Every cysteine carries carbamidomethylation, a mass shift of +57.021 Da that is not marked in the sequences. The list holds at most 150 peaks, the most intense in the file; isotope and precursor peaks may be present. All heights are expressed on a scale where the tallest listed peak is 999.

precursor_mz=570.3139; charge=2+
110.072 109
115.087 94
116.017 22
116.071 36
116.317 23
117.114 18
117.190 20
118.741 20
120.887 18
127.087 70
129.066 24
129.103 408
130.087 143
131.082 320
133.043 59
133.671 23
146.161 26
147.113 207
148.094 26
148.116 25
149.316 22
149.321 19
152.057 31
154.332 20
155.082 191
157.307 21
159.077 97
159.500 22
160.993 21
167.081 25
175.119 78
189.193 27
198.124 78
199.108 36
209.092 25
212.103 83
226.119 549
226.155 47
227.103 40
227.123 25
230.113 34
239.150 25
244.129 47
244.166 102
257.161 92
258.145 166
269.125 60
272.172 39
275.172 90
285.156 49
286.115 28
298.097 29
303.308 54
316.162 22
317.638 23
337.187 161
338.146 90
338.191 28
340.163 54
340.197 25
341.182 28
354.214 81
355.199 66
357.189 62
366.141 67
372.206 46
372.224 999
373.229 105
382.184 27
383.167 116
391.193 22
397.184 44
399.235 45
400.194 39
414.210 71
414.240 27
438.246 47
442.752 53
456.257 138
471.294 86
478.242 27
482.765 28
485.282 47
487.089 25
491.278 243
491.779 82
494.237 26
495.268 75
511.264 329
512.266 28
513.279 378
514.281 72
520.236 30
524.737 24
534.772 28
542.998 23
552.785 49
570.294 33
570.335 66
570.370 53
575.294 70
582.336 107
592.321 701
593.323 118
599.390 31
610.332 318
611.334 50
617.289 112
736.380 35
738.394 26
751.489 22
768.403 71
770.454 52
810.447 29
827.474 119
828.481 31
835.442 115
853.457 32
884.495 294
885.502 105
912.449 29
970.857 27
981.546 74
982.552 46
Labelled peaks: y1-18 at 129.103; y1-17 at 130.087; a2 at 131.082; y1 at 147.113; y1 13C at 148.116; b2 at 159.077; internal PGG at 212.103; internal APG at 226.119; internal APG 13C at 227.123; y2-18 at 257.161; y2-17 at 258.145; internal PGGG at 269.125; y2 at 275.172; internal GGGN at 286.115; y3-18 at 354.214; y3-17 at 355.199; internal GGNK at 357.189; y3 at 372.224; y3 13C at 373.229; internal PGGGN at 383.167; internal GNKV at 399.235; y8(2+) at 414.240; y9(2+) at 442.752; y4 at 471.294; y10-17(2+) at 482.765; y10(2+) at 491.278; y10(2+) 13C at 491.779; internal PGGGNK at 511.264; internal PGGGNK 13C at 512.266; y5 at 599.390; b9 at 768.403; y7 at 770.454; y8-17 at 810.447; y8 at 827.474; y8 13C at 828.481; y9 at 884.495; y9 13C at 885.502; y10 at 981.546; y10 13C at 982.552
Proposed sequence: SAPGGGNKVPQK
Conf.: near certain
Elemental formula: C48H82N16O16
Theoretical neutral mass: 1138.6095 Da
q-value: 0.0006
Organism: Mus musculus
Neutral mass: 1138.613 Da

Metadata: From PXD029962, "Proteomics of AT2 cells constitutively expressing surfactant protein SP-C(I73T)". The biological material was derived from Mus musculus. The sample: strain: C57BL/6J; material: isolated lung alveolar type 2 cells; genotype: Sftpc I73T knock-in with Emc3 deletion in AT2 cells (I73T/CreERT;Emc3 flox/flox). Digestion of the proteins employed trypsin. Measured on Q Exactive HF (HCD).